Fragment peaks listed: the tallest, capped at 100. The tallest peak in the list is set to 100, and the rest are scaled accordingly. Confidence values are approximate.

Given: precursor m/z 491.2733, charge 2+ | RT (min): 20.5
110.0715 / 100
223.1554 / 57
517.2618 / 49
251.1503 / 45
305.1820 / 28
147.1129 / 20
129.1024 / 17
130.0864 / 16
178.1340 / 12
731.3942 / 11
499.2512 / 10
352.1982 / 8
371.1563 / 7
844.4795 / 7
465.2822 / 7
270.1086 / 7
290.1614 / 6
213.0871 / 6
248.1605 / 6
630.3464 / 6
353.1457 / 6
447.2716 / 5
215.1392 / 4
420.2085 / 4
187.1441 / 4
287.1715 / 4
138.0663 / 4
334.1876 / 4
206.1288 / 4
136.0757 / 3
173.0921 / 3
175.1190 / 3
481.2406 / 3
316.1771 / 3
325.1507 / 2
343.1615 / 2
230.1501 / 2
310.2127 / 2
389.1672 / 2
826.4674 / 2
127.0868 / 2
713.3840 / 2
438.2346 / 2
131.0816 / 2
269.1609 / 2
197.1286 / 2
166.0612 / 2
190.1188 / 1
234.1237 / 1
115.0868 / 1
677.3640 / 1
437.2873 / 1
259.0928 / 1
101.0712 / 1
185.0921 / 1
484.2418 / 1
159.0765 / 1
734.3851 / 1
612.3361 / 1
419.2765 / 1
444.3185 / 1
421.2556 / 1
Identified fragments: y1 147.11; y2 248.16; y3 305.18; y4 420.21; y5 517.26; y6 630.35; y7 731.39; y8 844.48; b2 251.15; b3 352.20; b4 465.28; b6 677.36; b7 734.39; y1-H2O 129.10; y1-NH3 130.09; y2-H2O 230.15; y3-H2O 287.17; y5-H2O 499.25; y6-H2O 612.34; y7-H2O 713.38; y8-H2O 826.47; b3-H2O 334.19; b4-H2O 447.27; a2 223.16; a4 437.29; internal GT-CO 131.08; internal GT 159.08; internal PD-CO 185.09; internal LT-CO 187.14; internal LT-H2O 197.13; internal PD 213.09; internal LT 215.14; internal PDG 270.11; internal PDGT 371.16; imm. H 110.07
Call: HLTLPDGTK
Probability: 99%
Modifications: none
Elemental formula: C43H72N12O14
Calculated mass: 980.5291 Da
Matched intensity: 86%
Bond coverage: 8 of 8
Protein: V-type proton ATPase subunit B, brain isoform (ATP6V1B2, P21281)
Position in protein: 73-81
Measured neutral mass: 980.532 Da

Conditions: Taxon: Homo sapiens. The sample: clinical group: histologically normal; time: adult; material: monocytes; extract: basic reversed-phase peptide fractionation; method: basic reversed-phase fractionation, LTQ Orbitrap Velos; fraction: 01. Fragmentation was carried out by HCD.